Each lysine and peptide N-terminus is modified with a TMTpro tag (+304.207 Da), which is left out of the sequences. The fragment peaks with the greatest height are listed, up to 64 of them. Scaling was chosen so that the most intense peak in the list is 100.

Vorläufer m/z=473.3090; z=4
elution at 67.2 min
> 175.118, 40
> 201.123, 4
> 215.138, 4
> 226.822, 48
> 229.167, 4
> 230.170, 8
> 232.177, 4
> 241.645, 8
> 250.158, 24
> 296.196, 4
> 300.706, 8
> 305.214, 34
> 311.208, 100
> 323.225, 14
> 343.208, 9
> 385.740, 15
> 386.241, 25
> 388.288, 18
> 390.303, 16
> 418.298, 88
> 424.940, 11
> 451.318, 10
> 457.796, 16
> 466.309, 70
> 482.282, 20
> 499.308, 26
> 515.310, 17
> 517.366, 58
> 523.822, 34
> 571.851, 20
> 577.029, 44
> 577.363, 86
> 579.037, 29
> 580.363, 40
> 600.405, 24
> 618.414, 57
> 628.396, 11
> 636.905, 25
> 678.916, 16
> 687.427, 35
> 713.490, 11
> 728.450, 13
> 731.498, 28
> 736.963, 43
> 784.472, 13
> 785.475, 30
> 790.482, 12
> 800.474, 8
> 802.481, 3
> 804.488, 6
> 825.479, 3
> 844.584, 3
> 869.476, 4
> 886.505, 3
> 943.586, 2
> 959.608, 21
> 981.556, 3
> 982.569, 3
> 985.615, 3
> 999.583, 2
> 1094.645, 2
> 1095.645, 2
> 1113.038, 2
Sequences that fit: {"IVTLLDKPARR": "99%"}
Mods: only the fixed ones
Elemental formula: C73[13C]14H154N20[15N]4O21
Precursor error: -0.1 ppm
Matched intensity: 68%
Protein's organism: Bdellovibrio bacteriovorus
Explained peaks:
> 175.118, 40 [y1]
> 201.123, 4 [VT internal]
> 215.138, 4 [TL internal]
> 226.822, 48 [?]
> 229.167, 4 [?]
> 230.170, 8 [?]
> 232.177, 4 [?]
> 241.645, 8 [y4-NH3^2]
> 250.158, 24 [y4^2]
> 296.196, 4 [?]
> 300.706, 8 [?]
> 305.214, 34 [whole tag]
> 311.208, 100 [y5^3]
> 323.225, 14 [?]
> 343.208, 9 [?]
> 385.740, 15 [?]
> 386.241, 25 [?]
> 388.288, 18 [?]
> 390.303, 16 [a1]
> 418.298, 88 [b1]
> 424.940, 11 [y8^3]
> 451.318, 10 [?]
> 457.796, 16 [y5-NH3^2]
> 466.309, 70 [y5^2]
> 482.282, 20 [y4-NH3]
> 499.308, 26 [y4]
> 515.310, 17 [y6-NH3^2]
> 517.366, 58 [b2]
> 523.822, 34 [y6^2]
> 571.851, 20 [y7-NH3^2]
> 577.029, 44 [?]
> 577.363, 86 [?]
> 579.037, 29 [?]
> 580.363, 40 [y7^2]
> 600.405, 24 [b3-H2O]
> 618.414, 57 [b3]
> 628.396, 11 [y8-NH3^2]
> 636.905, 25 [y8^2]
> 678.916, 16 [y9-NH3^2]
> 687.427, 35 [y9^2]
> 713.490, 11 [b4-H2O]
> 728.450, 13 [y10-NH3^2]
> 731.498, 28 [b4]
> 736.963, 43 [y10^2]
> 784.472, 13 [?]
> 785.475, 30 [?]
> 790.482, 12 [?]
> 800.474, 8 [?]
> 802.481, 3 [?]
> 804.488, 6 [?]
> 825.479, 3 [?]
> 844.584, 3 [b5]
> 869.476, 4 [?]
> 886.505, 3 [?]
> 943.586, 2 [?]
> 959.608, 21 [b6]
> 981.556, 3 [?]
> 982.569, 3 [?]
> 985.615, 3 [?]
> 999.583, 2 [?]
> 1094.645, 2 [?]
> 1095.645, 2 [?]
> 1113.038, 2 [?]

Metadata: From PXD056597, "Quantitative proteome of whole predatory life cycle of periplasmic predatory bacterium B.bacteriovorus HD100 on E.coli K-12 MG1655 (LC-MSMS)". The sample originates from Bdellovibrio bacteriovorus HD100. Protease for the digest: trypsin. Data acquired on Orbitrap Fusion Lumos.